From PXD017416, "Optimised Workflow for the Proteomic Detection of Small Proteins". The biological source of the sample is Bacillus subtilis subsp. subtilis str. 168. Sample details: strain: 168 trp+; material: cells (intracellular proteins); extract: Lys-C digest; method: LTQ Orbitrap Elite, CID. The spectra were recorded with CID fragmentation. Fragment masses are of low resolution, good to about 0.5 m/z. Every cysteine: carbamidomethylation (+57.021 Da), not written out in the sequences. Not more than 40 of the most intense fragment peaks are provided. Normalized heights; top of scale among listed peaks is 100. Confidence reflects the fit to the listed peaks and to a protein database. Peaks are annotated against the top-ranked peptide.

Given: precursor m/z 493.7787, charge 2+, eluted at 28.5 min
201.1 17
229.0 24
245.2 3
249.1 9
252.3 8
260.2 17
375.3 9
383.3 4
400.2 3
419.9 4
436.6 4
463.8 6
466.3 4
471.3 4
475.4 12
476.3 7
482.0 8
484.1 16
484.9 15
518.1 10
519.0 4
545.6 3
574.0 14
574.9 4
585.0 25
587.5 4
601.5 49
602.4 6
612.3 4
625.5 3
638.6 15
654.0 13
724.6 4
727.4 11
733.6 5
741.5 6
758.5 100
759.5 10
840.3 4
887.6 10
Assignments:
a2	201.1
b2	229.0
y2	260.2
y3	375.3
b4-NH3	383.3
b4	400.2
y5	587.5
b6	612.3
b7	727.4
y7-NH3	741.5
y7	758.5
y7 13C	759.5
y8	887.6
Potential peptides:
  VEGNVIDLK (prob. 0.99)
Modifications: none
Molecular formula: C43H75N11O15
Mass error: -1.6 ppm
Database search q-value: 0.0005
Protein match: NADH dehydrogenase-like protein YjlD (yjlD, P80861)
Position in protein: 234-242
Organism: Bacillus subtilis
Specificity: one end was not made by the enzyme
Order not shown by the fragments: G3-N4, V5-I6, L8-K9